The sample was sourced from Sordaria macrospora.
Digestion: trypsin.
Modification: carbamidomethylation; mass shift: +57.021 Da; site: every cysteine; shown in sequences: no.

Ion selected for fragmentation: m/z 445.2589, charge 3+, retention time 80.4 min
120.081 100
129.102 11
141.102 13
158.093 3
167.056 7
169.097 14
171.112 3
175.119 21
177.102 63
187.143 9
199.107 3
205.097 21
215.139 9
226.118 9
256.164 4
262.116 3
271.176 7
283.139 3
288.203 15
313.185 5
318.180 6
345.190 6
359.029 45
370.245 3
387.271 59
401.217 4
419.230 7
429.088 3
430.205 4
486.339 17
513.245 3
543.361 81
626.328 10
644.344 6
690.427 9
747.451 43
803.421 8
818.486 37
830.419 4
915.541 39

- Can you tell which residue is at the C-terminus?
  Arginine, symbol R.

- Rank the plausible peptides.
  1. GFLTPAGFGVVLR | secure

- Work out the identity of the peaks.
  120.08 [imm F]; 141.10 [int. PA-CO]; 158.09 [y1-NH3]; 169.10 [int. PA]; 171.11 [int. TP-CO]; 175.12 [y1]; 177.10 [a2]; 187.14 [int. LT-CO]; 199.11 [int. TP]; 205.10 [b2]; 215.14 [int. LT]; 226.12 [int. PAG]; 256.16 [int. GVV]; 262.12 [int. GFG]; 271.18 [y2-NH3]; 288.20 [y2]; 318.18 [b3]; 370.25 [y3-NH3]; 387.27 [y3]; 401.22 [b4-H2O]; 419.23 [b4]; 430.21 [int. PAGFG]; 486.34 [y4]; 543.36 [y5]; 626.33 [b7-H2O]; 644.34 [b7]; 690.43 [y6]; 747.45 [y7]; 818.49 [y8]; 830.42 [b9-H2O]; 915.54 [y9]

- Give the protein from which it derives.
  EDE1 protein (SMACR_08160, A0A8S8ZCT8), residues 70 to 82.

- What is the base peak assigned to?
  What appears at m/z 120.081 is imm F, namely the immonium ion of phenylalanine.

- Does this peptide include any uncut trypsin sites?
  No, none.

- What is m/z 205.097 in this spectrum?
  The signal at m/z 205.097 is annotated b2: the first 2 residues (GF), charge 1+.